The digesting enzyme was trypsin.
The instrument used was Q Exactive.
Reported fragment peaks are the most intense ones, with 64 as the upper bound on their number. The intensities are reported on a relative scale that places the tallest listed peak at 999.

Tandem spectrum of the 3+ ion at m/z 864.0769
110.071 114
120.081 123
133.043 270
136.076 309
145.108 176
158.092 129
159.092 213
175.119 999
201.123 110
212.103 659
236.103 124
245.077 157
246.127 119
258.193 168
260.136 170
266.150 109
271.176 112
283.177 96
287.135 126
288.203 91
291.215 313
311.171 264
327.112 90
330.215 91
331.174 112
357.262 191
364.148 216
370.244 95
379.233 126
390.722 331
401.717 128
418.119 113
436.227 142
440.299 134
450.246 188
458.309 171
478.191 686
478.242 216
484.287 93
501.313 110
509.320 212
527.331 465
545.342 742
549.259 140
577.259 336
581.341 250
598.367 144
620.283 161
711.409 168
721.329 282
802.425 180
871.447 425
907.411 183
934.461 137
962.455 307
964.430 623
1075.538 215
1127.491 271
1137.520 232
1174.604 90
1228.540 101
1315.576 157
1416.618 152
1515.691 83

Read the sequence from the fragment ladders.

From precursor m/z 864.0769 and charge 3+, the neutral mass comes to 2589.209 Da.

Here is the y series, read from the C-terminus and starting from water plus a proton (19.018):
y1 175.119: +156.101 = R
y(n) 620.283: +445.164 = a gap that this step does not resolve
y(n) 721.329: +101.046 = T
y(n) 907.411: +186.082 = W
y(n) 964.430: +57.019 = G
y(n) 1127.491: +163.061 = Y
y(n) 1228.540: +101.049 = T
y(n) 1315.576: +87.036 = S
y(n) 1416.618: +101.042 = T
y(n) 1515.691: +99.073 = V
Beyond the last y ion, up to the whole peptide (MH+): 1074.53 = a gap that this step does not resolve

Series: b; read from: N-terminus; start: a proton (1.007):
b1 258.193: +257.186 = L/I with the terminal +144.10
b2 357.262: +99.069 = V
b3 458.309: +101.047 = T
b4 545.342: +87.033 = S
b6 802.425: +257.083 = a gap, perhaps C(+57.02) + P, or E + Q
b7 962.455: +160.030 = C(+57.02)
b8 1075.538: +113.083 = L/I
b9 1174.604: +99.066 = V

What the steps support is [+144.1021]-LVTS(257.083 Da)C[+57.0215]LVTSTYGWT(445.164 Da)R; they leave the rest open. I and L are not distinguished.

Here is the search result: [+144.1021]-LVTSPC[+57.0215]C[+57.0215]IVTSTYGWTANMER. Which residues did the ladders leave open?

257.083 Da is PC[+57.0215], whose residues add up to 257.083.
445.164 Da is ANME, whose residues add up to 445.163.
Its calculated mass is 2589.215 Da, and the precursor gives 2589.209.

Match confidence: 99%
Peak labels: 133.04 is imm(C(cam)), 136.08 is imm(Y), 145.11 is tag ion, 158.09 is y1-NH3, 159.09 is imm(W), 175.12 is y1, 201.12 is VT internal, 258.19 is b1, 287.14 is y2-NH3, 357.26 is b2, 418.12 is PC[+57.0215]C[+57.0215] internal, 440.30 is b3-H2O, 458.31 is b3, 527.33 is b4-H2O, 545.34 is b4, 620.28 is y5, 721.33 is y6, 802.43 is b6, 907.41 is y7, 934.46 is a7, 962.46 is b7, 964.43 is y8, 1075.54 is b8, 1127.49 is y9, 1174.60 is b9, 1228.54 is y10, 1315.58 is y11, 1416.62 is y12, 1515.69 is y13